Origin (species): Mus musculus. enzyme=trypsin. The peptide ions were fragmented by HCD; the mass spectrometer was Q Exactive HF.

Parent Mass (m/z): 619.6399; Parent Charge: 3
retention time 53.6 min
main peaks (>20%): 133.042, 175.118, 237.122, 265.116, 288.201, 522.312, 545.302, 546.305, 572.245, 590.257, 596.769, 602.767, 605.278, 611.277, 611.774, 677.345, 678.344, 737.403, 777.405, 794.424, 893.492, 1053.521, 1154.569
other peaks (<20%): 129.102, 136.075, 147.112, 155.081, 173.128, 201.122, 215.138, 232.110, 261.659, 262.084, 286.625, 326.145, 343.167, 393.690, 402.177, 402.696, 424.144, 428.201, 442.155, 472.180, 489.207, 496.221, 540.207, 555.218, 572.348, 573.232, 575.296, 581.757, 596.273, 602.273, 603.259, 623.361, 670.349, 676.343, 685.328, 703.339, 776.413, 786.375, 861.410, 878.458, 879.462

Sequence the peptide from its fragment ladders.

The precursor ion (m/z 619.6399, charge 3+) has a neutral mass of 1855.898 Da.

y ladder as read from the C-terminus, with water plus a proton (19.018) as the base:
y1 175.118: +156.100 = R
y2 288.201: +113.083 = L/I
y4 522.312: +234.111 = possibly A + Y, or F + S, or H + P (order not shown)
y5 623.361: +101.049 = T
y6 737.403: +114.042 = N
y7 794.424: +57.021 = G
y8 893.492: +99.068 = V
y9 1053.521: +160.029 = C(+57.02)
y10 1154.569: +101.048 = T
Whole peptide (MH+) minus the last y ion: 702.34 = a gap of unknown composition

The b series goes from the N-terminus, and its starting value is a proton (1.007):
b2 155.081: +154.074 = possibly G + P (order not shown)
b4 326.145: +171.064 = possibly G + N (order not shown)
b5 489.207: +163.062 = Y
b6 590.257: +101.050 = T
b7 703.339: +113.082 = L/I

Result: [gap 154.074][gap 171.064]YTLTC[+57.0215]VGNT[gap 234.111]LR, incomplete where a mass is shown. L is written for L/I.

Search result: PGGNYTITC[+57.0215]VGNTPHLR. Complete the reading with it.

154.074 Da is PG, whose residues add up to 154.074.
171.064 Da is GN, whose residues add up to 171.064.
234.111 Da is PH, whose residues add up to 234.112.
Total: 1855.900 Da calculated, 1855.898 Da from the precursor.

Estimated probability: 0.99
Fragment assignments:
m/z 133.042: imm(C(cam))
m/z 136.075: imm(Y)
m/z 155.081: b2
m/z 175.118: y1
m/z 215.138: int. TI
m/z 237.122: int. YT-CO
m/z 261.659: y4++
m/z 262.084: int. TC[+57.0215]
m/z 265.116: int. YT
m/z 288.201: y2
m/z 326.145: b4
m/z 472.180: b5-NH3
m/z 489.207: b5
m/z 522.312: y4
m/z 572.245: b6-H2O
m/z 573.232: b6-NH3
m/z 590.257: b6
m/z 623.361: y5
m/z 676.343: y12-NH3++
m/z 685.328: b7-H2O
m/z 703.339: b7
m/z 737.403: y6
m/z 776.413: y7-H2O
m/z 786.375: b8-H2O
m/z 794.424: y7
m/z 893.492: y8
m/z 1053.521: y9
m/z 1154.569: y10